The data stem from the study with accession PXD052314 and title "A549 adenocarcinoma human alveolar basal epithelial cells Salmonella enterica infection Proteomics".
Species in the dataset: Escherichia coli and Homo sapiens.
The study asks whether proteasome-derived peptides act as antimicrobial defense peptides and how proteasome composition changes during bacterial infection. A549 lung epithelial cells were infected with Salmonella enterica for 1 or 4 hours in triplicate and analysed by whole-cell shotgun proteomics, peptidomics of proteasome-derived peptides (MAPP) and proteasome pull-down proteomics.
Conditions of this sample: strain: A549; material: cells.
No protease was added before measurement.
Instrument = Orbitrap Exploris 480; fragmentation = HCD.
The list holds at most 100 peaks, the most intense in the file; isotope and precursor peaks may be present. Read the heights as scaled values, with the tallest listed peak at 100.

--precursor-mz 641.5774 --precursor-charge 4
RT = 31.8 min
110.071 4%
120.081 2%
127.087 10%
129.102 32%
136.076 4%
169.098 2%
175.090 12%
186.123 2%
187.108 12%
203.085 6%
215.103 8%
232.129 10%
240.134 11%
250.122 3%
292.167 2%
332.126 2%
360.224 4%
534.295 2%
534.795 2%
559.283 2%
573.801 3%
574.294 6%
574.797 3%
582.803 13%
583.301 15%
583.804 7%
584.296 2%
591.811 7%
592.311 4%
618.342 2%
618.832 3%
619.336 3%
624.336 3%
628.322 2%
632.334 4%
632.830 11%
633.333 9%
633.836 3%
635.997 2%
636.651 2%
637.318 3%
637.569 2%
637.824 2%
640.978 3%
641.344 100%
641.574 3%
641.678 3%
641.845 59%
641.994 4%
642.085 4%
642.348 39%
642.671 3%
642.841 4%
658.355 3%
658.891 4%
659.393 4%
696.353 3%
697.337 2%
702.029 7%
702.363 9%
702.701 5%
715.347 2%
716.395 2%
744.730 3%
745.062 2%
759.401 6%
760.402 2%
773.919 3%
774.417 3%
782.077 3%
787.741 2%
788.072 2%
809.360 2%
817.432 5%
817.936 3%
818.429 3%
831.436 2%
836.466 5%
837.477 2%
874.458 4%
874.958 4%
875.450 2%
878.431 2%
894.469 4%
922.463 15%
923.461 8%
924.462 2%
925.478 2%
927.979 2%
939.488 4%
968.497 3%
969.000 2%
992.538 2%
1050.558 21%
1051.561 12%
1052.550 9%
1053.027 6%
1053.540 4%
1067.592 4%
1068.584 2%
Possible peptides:
- AMEKPASTNSDDVRDEKVKVLKC, 99%
Mods: none
Calculated monoisotopic mass: 2562.2782 Da
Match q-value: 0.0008
Source protein: Glucose-6-phosphate 1-dehydrogenase (G6PD, P11413)
Position in protein: 272-294
Taxon: Homo sapiens
Residues the ladder does not order: P5-A6, V13-D15, E16-L21, K22-C23
Peak identities: 175.090 = a2, 203.085 = b2, 250.122 = y2, 332.126 = b3, 583.301 = y15 3+, 628.322 = b6, 637.318 = parent-NH3 4+, 637.569 = parent-NH3 4+ 13C, 637.824 = parent-NH3 4+ 13C2, 641.574 = parent 4+, 658.891 = y11 2+, 659.393 = y11 2+ 13C, 697.337 = b7-H2O, 702.029 = y19 3+, 702.363 = y19 3+ 13C, 702.701 = y19 3+ 13C2, 715.347 = b7, 716.395 = y12 2+, 744.730 = y20 3+, 745.062 = y20 3+ 13C, 773.919 = y13 2+, 774.417 = y13 2+ 13C, 787.741 = y21 3+, 788.072 = y21 3+ 13C, 809.360 = b15 2+, 817.432 = y14 2+, 817.936 = y14 2+ 13C, 831.436 = y22 3+, 874.458 = y15 2+, 874.958 = y15 2+ 13C, 968.497 = y17 2+, 969.000 = y17 2+ 13C, 1052.550 = y19 2+